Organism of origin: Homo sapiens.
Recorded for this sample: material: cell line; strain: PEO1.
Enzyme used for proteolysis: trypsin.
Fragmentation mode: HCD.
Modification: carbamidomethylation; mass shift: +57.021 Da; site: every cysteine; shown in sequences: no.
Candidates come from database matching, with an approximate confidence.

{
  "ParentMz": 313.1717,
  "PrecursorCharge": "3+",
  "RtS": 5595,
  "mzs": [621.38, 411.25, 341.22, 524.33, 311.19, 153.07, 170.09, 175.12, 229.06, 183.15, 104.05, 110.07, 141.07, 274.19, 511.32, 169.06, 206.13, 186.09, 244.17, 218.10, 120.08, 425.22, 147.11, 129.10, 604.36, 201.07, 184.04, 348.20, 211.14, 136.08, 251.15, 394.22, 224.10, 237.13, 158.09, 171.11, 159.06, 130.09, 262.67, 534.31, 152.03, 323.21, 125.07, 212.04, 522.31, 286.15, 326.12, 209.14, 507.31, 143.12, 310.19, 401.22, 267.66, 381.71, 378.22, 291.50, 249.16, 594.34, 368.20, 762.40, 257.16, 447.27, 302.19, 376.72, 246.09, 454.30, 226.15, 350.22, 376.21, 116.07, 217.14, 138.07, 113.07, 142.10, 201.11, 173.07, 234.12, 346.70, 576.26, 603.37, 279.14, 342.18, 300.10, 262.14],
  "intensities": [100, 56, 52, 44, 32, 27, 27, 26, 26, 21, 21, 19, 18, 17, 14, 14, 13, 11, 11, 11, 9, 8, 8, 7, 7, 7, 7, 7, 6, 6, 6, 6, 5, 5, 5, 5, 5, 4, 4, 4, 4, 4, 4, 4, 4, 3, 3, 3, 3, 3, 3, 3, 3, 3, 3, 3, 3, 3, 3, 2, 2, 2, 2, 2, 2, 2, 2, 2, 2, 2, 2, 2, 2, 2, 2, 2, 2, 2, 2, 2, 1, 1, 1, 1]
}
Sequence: ANMPLHVR
Confidence: firm, 99%
Formula: C40H68N14O10S
Calculated mass: 936.4964 Da
Bond coverage: 6 of 7
Source protein: Partitioning defective 3 homolog (PARD3, Q8TEW0)
Location: 134-141
Neutral mass: 936.493 Da
Residues the ladder does not order: A1-N2
Assigned peaks: y1 (175.12) | y2 (274.19) | y3 (411.25) | y3++ (206.13) | y4 (524.33) | y4++ (262.67) | y5 (621.38) | y5++ (311.19) | y6++ (376.72) | b2 (186.09) | y2-NH3 (257.16) | y3-NH3 (394.22) | y4-NH3 (507.31) | y5-NH3 (604.36) | y6-NH3++ (368.20) | y7-NH3++ (425.22) | b2-NH3 (169.06) | b3-NH3 (300.10) | a2 (158.09) | internal PL-CO (183.15) | internal HV-CO (209.14) | internal PL (211.14) | internal NM-CO (218.10) | internal HV (237.13) | internal NM (246.09) | internal LH (251.15) | internal MPL (342.18) | internal PLH (348.20) | internal LHV (350.22) | internal PLHV (447.27) | Imm-M (104.05) | Imm-H (110.07)